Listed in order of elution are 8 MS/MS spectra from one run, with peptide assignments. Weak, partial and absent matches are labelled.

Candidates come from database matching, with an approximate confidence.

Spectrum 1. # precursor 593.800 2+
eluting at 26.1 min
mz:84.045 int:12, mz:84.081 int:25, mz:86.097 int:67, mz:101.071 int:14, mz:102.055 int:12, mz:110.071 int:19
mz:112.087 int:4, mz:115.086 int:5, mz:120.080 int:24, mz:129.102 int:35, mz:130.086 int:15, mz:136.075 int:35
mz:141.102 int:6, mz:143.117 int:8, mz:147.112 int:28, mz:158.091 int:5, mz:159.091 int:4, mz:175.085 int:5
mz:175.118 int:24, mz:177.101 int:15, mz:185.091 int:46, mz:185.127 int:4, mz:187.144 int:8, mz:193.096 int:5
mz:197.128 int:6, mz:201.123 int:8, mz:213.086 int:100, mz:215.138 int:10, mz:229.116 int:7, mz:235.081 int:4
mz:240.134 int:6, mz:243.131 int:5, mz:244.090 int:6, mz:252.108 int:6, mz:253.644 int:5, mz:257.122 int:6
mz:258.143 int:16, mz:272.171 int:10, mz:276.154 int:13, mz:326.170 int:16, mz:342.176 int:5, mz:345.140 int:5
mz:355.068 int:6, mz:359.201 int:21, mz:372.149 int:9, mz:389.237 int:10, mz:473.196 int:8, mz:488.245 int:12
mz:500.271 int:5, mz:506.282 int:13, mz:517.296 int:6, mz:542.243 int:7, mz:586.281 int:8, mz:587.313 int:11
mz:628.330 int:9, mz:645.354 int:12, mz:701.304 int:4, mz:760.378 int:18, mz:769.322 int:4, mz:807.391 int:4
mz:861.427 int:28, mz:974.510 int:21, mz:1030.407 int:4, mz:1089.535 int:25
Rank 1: PDLTDQQIEK [99%]
Cleavages seen: 9 of 9; Order not fixed by the main ion series: none
Annotation: 84.045 (E-18 immonium); 84.081 (K-17 immonium); 86.097 (L/I immonium); 101.071 (Q immonium); 102.055 (E immonium); 129.102 (y1-18); 130.086 (y1-17); 147.112 (y1); 185.091 (a2); 187.144 (internal LT-28); 197.128 (internal LT-18); 201.123 (internal DL-28); 213.086 (b2); 215.138 (internal LT); 229.116 (internal DL); 243.131 (internal IE); 244.090 (internal DQ); 257.122 (internal QQ); 258.143 (y2-18); 276.154 (y2); 326.170 (b3); 345.140 (internal TDQ); 372.149 (internal DQQ); 389.237 (y3); 473.196 (internal TDQQ); 500.271 (y4-17); 517.296 (y4); 542.243 (b5); 628.330 (y5-17); 645.354 (y5); 760.378 (y6); 861.427 (y7); 974.510 (y8); 1089.535 (y9)

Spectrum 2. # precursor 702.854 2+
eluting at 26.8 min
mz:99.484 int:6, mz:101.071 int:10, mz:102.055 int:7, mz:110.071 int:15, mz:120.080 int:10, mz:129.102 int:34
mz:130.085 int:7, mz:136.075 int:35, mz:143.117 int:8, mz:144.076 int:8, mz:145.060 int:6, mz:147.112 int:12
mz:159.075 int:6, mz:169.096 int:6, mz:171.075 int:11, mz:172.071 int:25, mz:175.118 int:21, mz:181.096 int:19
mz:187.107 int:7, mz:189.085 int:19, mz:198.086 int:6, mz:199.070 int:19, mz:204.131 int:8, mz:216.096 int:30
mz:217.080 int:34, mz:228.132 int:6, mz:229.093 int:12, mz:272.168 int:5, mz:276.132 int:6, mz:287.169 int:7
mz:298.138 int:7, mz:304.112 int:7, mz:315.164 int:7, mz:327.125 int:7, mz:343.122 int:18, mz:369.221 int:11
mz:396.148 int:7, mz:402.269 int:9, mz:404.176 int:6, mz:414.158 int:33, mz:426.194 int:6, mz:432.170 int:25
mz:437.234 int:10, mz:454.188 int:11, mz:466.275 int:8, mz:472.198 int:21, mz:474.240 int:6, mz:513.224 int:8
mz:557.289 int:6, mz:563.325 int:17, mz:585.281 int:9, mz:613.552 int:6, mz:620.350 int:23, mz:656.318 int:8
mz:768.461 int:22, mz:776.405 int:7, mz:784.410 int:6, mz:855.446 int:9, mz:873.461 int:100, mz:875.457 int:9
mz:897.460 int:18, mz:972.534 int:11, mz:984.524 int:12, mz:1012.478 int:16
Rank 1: SESGAVPGTTDIAAK picked at isotope +1 [99%]
Cleavages seen: 7 of 14; Order not fixed by the main ion series: S1-E2, G4-A5, G8-D11, I12-A14
Annotation: 102.055 (E immonium); 129.102 (y1-18); 130.085 (y1-17); 147.112 (y1); 189.085 (a2); 198.086 (internal SGA-18); 199.070 (b2-18); 216.096 (internal SGA); 217.080 (b2); 228.132 (internal GAV); 304.112 (b3); 315.164 (internal SGAV); 343.122 (b4-18); 402.269 (y4); 404.176 (a5); 414.158 (b5-18); 432.170 (b5); 437.234 (y9^2); 472.198 (internal PGTTD); 513.224 (b6-18); 585.281 (internal PGTTDI); 776.405 (y8); 855.446 (y9-18); 873.461 (y9); 972.534 (y10)

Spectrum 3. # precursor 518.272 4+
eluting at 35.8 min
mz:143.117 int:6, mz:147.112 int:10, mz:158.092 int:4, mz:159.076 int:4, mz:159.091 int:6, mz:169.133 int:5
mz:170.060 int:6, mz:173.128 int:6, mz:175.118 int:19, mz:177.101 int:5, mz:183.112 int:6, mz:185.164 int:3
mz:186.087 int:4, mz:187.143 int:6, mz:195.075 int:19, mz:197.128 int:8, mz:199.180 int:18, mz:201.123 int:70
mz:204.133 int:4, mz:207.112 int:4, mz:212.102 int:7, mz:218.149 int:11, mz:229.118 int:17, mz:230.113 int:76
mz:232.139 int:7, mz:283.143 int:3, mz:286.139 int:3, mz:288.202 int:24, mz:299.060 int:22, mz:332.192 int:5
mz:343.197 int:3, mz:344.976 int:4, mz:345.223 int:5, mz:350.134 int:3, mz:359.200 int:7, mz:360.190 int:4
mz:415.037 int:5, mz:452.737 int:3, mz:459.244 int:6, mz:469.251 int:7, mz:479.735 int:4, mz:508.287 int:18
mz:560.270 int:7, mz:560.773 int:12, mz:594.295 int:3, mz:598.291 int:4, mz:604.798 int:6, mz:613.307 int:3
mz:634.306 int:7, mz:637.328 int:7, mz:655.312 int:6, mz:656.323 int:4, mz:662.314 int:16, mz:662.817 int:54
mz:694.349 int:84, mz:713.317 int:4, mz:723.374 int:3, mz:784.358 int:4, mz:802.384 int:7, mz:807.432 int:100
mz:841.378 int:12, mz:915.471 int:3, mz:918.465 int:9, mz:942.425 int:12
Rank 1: LLGTHPVYFVTGADEHGQK picked at isotope +1 [90%]
Cleavages seen: 8 of 18; Order not fixed by the main ion series: L1-V10, G17-Q18
Annotation: 147.112 (y1); 199.180 (a2); 332.192 (y3); 469.251 (y4); 598.291 (y5); 713.317 (y6); 784.358 (y7); 841.378 (y8); 942.425 (y9)

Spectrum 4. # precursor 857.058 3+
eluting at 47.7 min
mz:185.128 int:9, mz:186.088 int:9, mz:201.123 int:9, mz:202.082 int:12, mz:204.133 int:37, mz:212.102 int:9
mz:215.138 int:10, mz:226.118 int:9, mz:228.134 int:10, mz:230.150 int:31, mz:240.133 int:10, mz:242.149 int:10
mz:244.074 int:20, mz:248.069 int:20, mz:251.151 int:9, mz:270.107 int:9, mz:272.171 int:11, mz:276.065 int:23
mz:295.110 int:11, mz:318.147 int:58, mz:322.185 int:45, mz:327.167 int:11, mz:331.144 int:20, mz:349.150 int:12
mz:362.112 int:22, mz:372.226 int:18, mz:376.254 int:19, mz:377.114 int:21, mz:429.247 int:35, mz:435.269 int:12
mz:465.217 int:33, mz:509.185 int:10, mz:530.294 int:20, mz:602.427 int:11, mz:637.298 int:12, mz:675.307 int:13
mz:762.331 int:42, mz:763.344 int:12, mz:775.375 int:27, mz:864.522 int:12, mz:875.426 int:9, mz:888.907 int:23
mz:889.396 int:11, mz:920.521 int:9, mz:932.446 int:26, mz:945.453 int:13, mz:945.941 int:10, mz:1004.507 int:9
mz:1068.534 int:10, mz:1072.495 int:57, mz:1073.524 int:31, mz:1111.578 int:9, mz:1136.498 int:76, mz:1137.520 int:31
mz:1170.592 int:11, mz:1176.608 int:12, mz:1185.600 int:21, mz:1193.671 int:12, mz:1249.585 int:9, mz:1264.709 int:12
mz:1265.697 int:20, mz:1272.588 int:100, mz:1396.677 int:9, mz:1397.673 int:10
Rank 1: GIC(+57.02)SNFLC(+57.02)DTKPGDEVNMTGPAGK picked at isotope +1 [90%]
Cleavages seen: 9 of 23; Order not fixed by the main ion series: G1-C3, S4-F6, C8-K11, P12-V16, N17-M18, P21-A22, G23-K24
Annotation: 204.133 (y2); 226.118 (internal GPA); 270.107 (internal PGD); 327.167 (internal TGPA); 331.144 (b3); 349.150 (internal SNF); 362.112 (internal C(+57.02)SN); 372.226 (y4); 377.114 (internal C(+57.02)DT); 429.247 (y5); 509.185 (internal C(+57.02)SNF); 530.294 (y6); 775.375 (y8); 888.907 (y17^2); 945.453 (y18^2); 1272.588 (y13)

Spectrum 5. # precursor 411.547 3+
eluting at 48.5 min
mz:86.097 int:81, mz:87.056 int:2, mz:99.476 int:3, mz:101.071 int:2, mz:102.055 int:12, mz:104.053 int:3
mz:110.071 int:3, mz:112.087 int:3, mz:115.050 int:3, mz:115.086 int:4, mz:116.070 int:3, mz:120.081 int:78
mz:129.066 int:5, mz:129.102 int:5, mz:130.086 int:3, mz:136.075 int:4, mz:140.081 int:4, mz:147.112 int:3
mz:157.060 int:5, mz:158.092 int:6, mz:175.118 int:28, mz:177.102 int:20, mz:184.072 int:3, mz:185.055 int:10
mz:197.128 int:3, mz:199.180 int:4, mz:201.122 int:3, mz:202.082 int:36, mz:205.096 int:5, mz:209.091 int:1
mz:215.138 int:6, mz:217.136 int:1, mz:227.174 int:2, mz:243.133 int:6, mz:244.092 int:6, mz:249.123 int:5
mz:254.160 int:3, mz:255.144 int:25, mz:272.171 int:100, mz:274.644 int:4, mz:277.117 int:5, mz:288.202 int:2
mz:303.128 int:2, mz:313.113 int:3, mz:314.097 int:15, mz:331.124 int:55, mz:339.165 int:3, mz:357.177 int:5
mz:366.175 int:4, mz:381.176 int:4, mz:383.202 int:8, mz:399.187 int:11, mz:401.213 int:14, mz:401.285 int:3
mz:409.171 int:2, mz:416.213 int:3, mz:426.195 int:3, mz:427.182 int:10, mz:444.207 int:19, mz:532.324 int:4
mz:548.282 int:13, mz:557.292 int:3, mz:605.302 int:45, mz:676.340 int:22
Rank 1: SNELIAGFEPR [99%]
Cleavages seen: 9 of 10; Order not fixed by the main ion series: S1-N2
Annotation: 86.097 (L/I immonium); 87.056 (N immonium); 101.071 (internal AG-28); 102.055 (E immonium); 112.087 (R-17 immonium); 120.081 (F immonium); 129.066 (internal AG); 158.092 (y1-17); 175.118 (y1); 177.102 (internal GF-28); 184.072 (b2-18); 185.055 (b2-17); 199.180 (internal LI-28); 202.082 (b2); 205.096 (internal GF); 215.138 (internal EL-28); 227.174 (internal LI); 243.133 (internal EL); 244.092 (internal NE); 249.123 (internal FE-28); 254.160 (y2-18); 255.144 (y2-17); 272.171 (y2); 274.644 (y4^2); 277.117 (internal FE); 303.128 (a3); 313.113 (b3-18); 314.097 (b3-17); 331.124 (b3); 339.165 (internal NEL-18); 357.177 (internal NEL); 383.202 (y3-18); 401.213 (y3); 416.213 (a4); 426.195 (b4-18); 427.182 (b4-17); 444.207 (b4); 548.282 (y4); 557.292 (b5); 605.302 (y5); 676.340 (y6)

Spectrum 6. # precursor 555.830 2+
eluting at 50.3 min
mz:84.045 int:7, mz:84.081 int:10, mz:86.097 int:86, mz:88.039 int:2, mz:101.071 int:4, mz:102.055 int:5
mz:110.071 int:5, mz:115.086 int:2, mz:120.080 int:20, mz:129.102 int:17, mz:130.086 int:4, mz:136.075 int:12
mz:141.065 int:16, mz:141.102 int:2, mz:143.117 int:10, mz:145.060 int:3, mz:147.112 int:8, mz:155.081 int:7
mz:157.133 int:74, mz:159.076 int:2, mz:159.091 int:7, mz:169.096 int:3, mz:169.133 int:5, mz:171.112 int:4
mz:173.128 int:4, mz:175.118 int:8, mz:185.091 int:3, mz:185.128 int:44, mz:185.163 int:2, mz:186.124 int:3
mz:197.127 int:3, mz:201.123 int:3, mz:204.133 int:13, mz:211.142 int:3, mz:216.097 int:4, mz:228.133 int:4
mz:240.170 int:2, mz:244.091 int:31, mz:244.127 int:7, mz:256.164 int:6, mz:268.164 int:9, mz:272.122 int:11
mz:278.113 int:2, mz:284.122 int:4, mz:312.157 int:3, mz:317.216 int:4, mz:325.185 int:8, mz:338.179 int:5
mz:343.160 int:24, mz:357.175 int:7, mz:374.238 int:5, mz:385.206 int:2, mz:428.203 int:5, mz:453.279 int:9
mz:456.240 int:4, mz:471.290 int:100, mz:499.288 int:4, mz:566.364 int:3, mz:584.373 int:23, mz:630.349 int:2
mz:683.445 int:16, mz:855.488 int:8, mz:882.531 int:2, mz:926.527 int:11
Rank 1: ALAD(+57.02)VIPGLGK [90%]
Cleavages seen: 9 of 10; Order not fixed by the main ion series: A1-L2
Annotation: 84.081 (K-17 immonium); 86.097 (L/I immonium); 129.102 (y1-18); 130.086 (y1-17); 143.117 (internal GL-28); 147.112 (y1); 155.081 (internal PG); 157.133 (a2); 171.112 (internal GL); 185.128 (b2); 186.124 (y2-18); 204.133 (y2); 211.142 (internal IP); 216.097 (internal AD(+57.02)-28); 228.133 (internal GLG); 244.091 (internal AD(+57.02)); 244.127 (internal D(+57.02)V-28); 256.164 (b3); 268.164 (internal IPG); 272.122 (internal D(+57.02)V); 317.216 (y3); 325.185 (internal PGLG); 343.160 (internal AD(+57.02)V); 357.175 (internal LAD(+57.02)); 374.238 (y4); 385.206 (internal D(+57.02)VI); 456.240 (internal LAD(+57.02)V); 471.290 (y5); 584.373 (y6); 683.445 (y7); 855.488 (y8); 926.527 (y9)

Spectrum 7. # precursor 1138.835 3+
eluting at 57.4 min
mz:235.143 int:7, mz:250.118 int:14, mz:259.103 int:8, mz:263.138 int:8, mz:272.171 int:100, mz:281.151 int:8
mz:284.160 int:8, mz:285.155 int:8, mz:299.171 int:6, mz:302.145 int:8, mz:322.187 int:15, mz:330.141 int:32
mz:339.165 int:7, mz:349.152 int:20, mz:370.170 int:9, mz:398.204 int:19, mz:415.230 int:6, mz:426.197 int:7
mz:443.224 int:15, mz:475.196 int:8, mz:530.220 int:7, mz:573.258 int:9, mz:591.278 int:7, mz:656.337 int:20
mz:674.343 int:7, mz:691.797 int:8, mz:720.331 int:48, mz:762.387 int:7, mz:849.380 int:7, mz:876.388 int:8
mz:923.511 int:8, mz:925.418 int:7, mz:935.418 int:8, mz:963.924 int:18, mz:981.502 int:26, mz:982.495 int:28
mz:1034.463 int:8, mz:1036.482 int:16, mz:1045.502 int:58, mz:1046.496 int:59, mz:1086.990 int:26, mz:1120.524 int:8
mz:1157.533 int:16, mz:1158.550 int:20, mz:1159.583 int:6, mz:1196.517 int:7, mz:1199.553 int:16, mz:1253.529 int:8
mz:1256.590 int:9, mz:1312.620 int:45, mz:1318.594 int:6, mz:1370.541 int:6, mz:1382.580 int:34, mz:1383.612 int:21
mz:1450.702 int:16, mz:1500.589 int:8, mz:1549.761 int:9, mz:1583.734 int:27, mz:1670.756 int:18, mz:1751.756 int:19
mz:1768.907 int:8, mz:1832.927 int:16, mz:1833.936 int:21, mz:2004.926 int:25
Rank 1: AM(+15.99)ANAAAC(+57.02)QGKYEPGSQPSEEESLYVANYVY picked at isotope +1 [50%]; alternatively AM(+15.99)ANAAAC(+57.02)QGKYEPGSQPSEEESLYVAN(+0.98)YVY [5%]
Annotation (best match): 263.138 (y2-18); 281.151 (y2); 475.196 (b5); 691.797 (b13^2); 876.388 (b17^2); 1196.517 (b23-18^2); 1253.529 (b12); 1318.594 (b13-64); 1382.580 (b13); 1751.756 (b17)

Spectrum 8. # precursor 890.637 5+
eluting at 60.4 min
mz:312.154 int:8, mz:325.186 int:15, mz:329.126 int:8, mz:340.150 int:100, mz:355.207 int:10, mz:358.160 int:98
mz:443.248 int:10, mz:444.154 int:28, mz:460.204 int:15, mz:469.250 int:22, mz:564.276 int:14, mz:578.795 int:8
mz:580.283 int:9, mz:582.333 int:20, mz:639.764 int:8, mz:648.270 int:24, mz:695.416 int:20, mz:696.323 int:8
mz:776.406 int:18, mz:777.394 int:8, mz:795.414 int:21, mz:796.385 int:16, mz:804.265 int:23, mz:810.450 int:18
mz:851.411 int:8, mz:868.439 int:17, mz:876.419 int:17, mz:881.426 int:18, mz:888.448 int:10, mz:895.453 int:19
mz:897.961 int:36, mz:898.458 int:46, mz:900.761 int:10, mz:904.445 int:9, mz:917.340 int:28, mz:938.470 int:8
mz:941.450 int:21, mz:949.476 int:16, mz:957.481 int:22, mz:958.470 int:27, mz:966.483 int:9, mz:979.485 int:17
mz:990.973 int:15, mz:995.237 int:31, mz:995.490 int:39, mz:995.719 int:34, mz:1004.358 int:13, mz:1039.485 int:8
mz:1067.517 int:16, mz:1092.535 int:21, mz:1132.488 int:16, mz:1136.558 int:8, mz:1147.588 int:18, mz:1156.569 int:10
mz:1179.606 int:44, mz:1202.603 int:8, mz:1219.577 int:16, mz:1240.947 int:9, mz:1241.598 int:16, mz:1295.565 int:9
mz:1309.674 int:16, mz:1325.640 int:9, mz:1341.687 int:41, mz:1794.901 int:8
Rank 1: ELDLPC(+57.02)ADEC(+57.02)AISKYPNLPESIHPGVLSGQAQM(+15.99)DLLNHAK picked at isotope +2 [90%]
Cleavages seen: 12 of 39; Order not fixed by the main ion series: E1-D3, L4-Y15, P16-L18, P19-I22, P24-Q30, A31-Q32, H38-K40
Annotation: 325.186 (internal PNL); 329.126 (internal PC(+57.02)A); 340.150 (b3-18); 355.207 (y3); 358.160 (b3); 444.154 (internal PC(+57.02)AD); 469.250 (y4); 564.276 (internal PESIH); 578.795 (y10^2); 582.333 (y5); 695.416 (y6); 810.450 (y7); 897.961 (y17^2); 898.458 (y17^2+i); 957.481 (y8); 966.483 (y18^2); 1067.517 (y9-18); 1147.588 (y22-64^2); 1156.569 (y10); 1179.606 (y22^2); 1341.687 (y25^2); 1794.901 (y17)

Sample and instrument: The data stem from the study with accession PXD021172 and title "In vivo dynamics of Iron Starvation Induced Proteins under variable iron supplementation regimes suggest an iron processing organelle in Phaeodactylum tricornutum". The biological source of the sample is Phaeodactylum tricornutum. Protein digestion was performed with trypsin. The data come from Q Exactive Plus.